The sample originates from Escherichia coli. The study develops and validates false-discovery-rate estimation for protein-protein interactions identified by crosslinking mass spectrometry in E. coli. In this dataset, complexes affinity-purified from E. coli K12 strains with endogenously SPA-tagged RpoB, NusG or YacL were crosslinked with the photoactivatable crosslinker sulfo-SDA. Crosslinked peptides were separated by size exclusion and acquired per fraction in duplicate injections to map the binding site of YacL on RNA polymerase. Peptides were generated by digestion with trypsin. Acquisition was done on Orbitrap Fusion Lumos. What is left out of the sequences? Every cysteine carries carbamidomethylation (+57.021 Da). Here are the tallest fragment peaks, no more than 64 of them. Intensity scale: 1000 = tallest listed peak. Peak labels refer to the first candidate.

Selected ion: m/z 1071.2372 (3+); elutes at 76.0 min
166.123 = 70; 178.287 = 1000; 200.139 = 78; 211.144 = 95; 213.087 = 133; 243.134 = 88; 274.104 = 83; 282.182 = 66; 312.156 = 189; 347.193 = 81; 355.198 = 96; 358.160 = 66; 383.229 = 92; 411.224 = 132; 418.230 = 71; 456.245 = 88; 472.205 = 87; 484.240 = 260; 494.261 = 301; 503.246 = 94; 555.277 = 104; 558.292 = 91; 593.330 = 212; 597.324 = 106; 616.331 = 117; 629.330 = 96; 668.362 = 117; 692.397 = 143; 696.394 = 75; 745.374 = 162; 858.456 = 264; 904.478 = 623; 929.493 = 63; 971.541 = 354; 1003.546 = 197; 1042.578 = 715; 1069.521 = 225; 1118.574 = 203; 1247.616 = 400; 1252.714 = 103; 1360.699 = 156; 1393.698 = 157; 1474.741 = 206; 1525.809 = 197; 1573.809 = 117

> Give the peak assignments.
347.193 y3 +AEK; 494.261 y4 +F; 593.330 y5 +V; 692.397 y6 +V; 904.478 y8 +PD; 1003.546 y9 +V; 1118.574 y10 +D; 1247.616 y11 +E; 1360.699 y12 +I; 1474.741 y13 +N; 1573.809 y14 +V; 503.246 b5; 616.331 b6 +I; 745.374 b7 +E; 858.456 b8 +I; 971.541 b9 +I; 1042.578 b10 +A; 1252.714 b12 +PL; 1525.809 b15 +SGE; 211.144 internal PL; 213.087 internal PD; 243.134 internal IE; 274.104 internal DTG; 282.182 internal IAP; 312.156 internal DVP; 355.198 internal PLSG; 358.160 internal IED; 411.224 internal VPDV; 456.245 internal EIVN; 472.205 internal NIED; 484.240 internal PLSGE; 558.292 internal PDVVF; 597.324 internal PLSGEI; 629.330 internal PDVVFA

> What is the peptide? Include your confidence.
KDTGTIEIIAPLSGEIVNIEDVPDVVFAEK 99%

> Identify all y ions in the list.
y3, y4, y5, y6, y8, y9, y10, y11, y12, y13 and y14.

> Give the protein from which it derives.
PTS system glucose-specific EIIA component (crr, P69783), residues 16 to 45.

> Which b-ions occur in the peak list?
b5, b6, b7, b8, b9, b10, b12 and b15.

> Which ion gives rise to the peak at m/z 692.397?
That's y6 at m/z 692.397, in other words the last 6 residues (VVFAEK), charge 1+.